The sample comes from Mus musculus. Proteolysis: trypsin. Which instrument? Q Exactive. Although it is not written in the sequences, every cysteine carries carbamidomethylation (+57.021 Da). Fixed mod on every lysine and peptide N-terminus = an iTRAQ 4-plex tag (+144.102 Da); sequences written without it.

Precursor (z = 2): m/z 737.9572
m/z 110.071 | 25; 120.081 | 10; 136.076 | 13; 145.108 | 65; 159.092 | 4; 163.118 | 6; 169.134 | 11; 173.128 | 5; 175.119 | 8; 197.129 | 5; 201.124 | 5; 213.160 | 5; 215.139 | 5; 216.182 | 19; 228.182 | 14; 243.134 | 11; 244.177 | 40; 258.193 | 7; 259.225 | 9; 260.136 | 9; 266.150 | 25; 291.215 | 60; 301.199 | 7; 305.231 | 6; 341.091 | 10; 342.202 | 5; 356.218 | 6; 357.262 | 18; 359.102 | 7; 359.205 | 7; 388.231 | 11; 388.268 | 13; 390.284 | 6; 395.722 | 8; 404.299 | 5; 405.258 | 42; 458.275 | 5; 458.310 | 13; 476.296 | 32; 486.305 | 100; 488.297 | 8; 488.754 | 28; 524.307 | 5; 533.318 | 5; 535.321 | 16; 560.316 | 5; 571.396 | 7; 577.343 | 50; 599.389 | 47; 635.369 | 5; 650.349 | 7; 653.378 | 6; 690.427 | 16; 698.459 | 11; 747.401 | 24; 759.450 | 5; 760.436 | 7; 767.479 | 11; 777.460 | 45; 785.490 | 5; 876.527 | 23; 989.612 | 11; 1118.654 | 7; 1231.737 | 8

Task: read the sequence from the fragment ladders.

From precursor m/z 737.9572 and charge 2+, the neutral mass comes to 1473.900 Da.

The y ions, taken from the C-terminus, build up from water plus a proton (19.018):
y1 291.215: +272.197 = K(+144.10)
y2 405.258: +114.043 = N
y3 476.296: +71.038 = A
y4 577.343: +101.047 = T
y5 690.427: +113.084 = L/I
y6 777.460: +87.033 = S
y7 876.527: +99.067 = V
y8 989.612: +113.085 = L/I
y9 1118.654: +129.042 = E
y10 1231.737: +113.083 = L/I
Remainder from the last y ion to MH+: 243.17 = V with the terminal +144.10

b series from the N-terminal end, starting value H+ (1.007):
b1 244.177: +243.170 = V with the terminal +144.10
b2 357.262: +113.085 = L/I
b3 486.305: +129.043 = E
b4 599.389: +113.084 = L/I
b5 698.459: +99.070 = V
b6 785.490: +87.031 = S

The peptide in the match is VLELVSITANK, at 1473.901 Da by calculation. The mass differences alone cannot distinguish L from I.

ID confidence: very strong
Fragment matches:
145.108 → whole tag
173.128 → internal SI-CO
197.129 → internal IT-H2O
201.124 → internal SI
213.160 → internal LV
215.139 → internal IT
216.182 → a1
243.134 → internal LE
244.177 → b1
291.215 → y1
342.202 → internal ELV
356.218 → internal LEL
357.262 → b2
388.231 → y2-NH3
405.258 → y2
458.310 → a3
476.296 → y3
486.305 → b3
560.316 → y4-NH3
571.396 → a4
577.343 → y4
599.389 → b4
690.427 → y5
698.459 → b5
759.450 → y6-H2O
760.436 → y6-NH3
767.479 → b6-H2O
777.460 → y6
785.490 → b6
876.527 → y7
989.612 → y8
1118.654 → y9
1231.737 → y10